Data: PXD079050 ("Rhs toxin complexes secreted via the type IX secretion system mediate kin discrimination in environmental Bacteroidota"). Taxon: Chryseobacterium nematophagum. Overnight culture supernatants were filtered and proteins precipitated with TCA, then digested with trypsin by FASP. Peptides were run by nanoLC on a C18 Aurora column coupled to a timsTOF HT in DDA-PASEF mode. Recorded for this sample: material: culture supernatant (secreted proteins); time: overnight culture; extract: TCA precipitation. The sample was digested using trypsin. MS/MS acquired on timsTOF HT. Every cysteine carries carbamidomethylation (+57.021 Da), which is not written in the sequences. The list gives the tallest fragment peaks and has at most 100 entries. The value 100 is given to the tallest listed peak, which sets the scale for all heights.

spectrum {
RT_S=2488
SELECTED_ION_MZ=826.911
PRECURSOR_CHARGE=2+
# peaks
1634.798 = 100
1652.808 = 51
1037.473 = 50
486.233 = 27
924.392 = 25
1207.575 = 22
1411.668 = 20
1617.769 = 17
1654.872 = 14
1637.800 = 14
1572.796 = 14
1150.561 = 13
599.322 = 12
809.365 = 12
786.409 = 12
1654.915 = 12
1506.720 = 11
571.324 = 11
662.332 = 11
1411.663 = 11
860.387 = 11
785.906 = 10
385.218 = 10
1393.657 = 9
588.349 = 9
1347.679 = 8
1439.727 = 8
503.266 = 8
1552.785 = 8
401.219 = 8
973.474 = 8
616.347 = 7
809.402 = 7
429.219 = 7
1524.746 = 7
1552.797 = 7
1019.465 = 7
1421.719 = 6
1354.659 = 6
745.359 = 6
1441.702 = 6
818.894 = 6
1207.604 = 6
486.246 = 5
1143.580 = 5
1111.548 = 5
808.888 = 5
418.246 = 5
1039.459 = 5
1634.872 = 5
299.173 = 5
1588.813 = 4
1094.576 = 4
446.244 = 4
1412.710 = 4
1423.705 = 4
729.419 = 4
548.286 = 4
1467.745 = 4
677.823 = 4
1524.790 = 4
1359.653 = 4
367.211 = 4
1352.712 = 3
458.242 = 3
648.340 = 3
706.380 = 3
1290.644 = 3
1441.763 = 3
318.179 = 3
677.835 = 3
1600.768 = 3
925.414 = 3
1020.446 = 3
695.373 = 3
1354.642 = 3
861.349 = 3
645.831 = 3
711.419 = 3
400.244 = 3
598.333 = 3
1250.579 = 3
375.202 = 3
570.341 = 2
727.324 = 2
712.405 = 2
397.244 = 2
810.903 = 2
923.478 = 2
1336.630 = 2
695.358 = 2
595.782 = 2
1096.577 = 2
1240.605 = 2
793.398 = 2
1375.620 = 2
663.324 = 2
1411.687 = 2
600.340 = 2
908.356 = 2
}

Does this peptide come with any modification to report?
Yes. What should be reported: oxidation on M9.

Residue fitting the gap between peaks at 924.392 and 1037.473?
Delta = 113.081; match: leucine or isoleucine (L/I) (residue mass 113.084).

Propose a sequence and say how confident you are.
QLGFGILDM[Oxidation]NYHTK
Certainty: confident

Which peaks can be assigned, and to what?
299.173  b3
367.211  y3-18
375.202  int. LGFG
385.218  y3
418.246  a4
429.219  b4-17
446.244  b4
486.233  b5-17
503.266  b5
548.286  y4
588.349  a6
595.782  y10-17^2
598.333  b6-18
599.322  b6-17
616.347  b6
645.831  y11-64^2
662.332  y5
677.823  y11^2
711.419  b7-18
712.405  b7-17
729.419  b7
809.365  y6
924.392  y7
973.474  b9-18
1019.465  y8-18
1020.446  y8-17
1037.473  y8
1143.580  y10-64
1150.561  y9
1207.575  y10
1250.579  b11-18
1290.644  y11-64
1336.630  y11-18
1347.679  y12-64
1354.642  y11
1393.657  y12-18
1411.668  y12
1506.720  b13
1524.746  y13
1652.808  parent

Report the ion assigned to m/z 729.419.
It is b7 at m/z 729.419: the first 7 residues (QLGFGIL), charge 1+.

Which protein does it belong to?
oligopeptidase A (D1632_06340, A0A3M7LB48), residues 546 to 559; the same sequence is also encoded elsewhere (other genes: 1).

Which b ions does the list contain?
b3, b4, b5, b6, b7 and b13.